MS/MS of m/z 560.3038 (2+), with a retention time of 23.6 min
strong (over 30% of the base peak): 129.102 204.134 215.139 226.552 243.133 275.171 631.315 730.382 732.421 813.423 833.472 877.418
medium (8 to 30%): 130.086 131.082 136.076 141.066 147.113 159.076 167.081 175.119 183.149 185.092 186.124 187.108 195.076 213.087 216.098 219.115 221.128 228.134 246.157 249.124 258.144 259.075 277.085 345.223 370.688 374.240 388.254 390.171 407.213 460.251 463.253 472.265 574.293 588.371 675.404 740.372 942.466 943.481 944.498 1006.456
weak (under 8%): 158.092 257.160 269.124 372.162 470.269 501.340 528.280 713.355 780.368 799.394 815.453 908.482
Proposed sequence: ASQTGSSIIAGK - 99%
Mass error: -0.1 ppm
Explained intensity: 40%
Backbone bonds with an ion: 10 of 11
Taxon: Fervidobacterium pennivorans
Measured neutral mass: 1118.593 Da
Peak identities: 129.102 y1-H2O | 130.086 y1-NH3 | 131.082 a2 | 141.066 b2-H2O | 147.113 y1 | 159.076 b2 | 186.124 y2-H2O | 187.108 y2-NH3 | 204.134 y2 | 257.160 y3-H2O | 258.144 y3-NH3 | 269.124 b3-H2O | 275.171 y3 | 388.254 y4 | 472.265 y10-H2O^2 | 501.340 y5 | 588.371 y6 | 675.404 y7 | 732.421 y8 | 815.453 y9-H2O | 833.472 y9 | 944.498 y10-NH3
Likely interfering peptide: IEM[Oxidation]VGNDVAR (2+, m/z 560.28): 175.119 y1 | 243.133 b2 | 246.157 y2 | 345.223 y3 | 390.171 b3 | 460.251 y4 | 574.293 y5 | 631.315 y6 | 730.382 y7 | 877.418 y8 | 1006.456 y9

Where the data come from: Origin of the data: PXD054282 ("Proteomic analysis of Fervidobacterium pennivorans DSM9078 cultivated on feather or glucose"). The sample comes from Fervidobacterium pennivorans DSM 9078. Experimental condition: strain: DSM 9078; genome: CP003260. Proteins were cut into peptides with trypsin. Mass spectrometer: Orbitrap Exploris 480.